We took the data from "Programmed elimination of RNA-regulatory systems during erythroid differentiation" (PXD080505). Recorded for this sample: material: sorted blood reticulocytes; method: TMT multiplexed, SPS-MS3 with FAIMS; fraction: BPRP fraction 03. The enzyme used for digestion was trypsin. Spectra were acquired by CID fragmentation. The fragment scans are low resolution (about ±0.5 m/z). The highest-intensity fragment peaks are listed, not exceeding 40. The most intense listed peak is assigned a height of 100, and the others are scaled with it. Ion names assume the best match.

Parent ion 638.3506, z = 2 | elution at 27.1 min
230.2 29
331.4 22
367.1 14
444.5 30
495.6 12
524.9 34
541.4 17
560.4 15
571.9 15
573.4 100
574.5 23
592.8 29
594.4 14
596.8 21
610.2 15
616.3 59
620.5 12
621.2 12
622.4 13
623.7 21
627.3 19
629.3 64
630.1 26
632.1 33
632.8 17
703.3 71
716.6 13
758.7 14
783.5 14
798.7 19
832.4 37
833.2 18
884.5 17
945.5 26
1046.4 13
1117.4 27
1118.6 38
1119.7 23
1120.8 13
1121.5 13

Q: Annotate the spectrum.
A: 703.3 is y6, 832.4 is y7 +E, 945.5 is y8 +I, 331.4 is b1 +(tmt)-T, 444.5 is b2 +I, 573.4 is b3 +E, 783.5 is b5 +PL, 884.5 is b6 +T, 629.3 is prec-H2O++, 574.5 is b3 M+1

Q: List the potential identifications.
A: (tmt)-TIEPLTC(cam)GR, probability 98%

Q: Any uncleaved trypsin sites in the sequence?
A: Missed cleavages: none.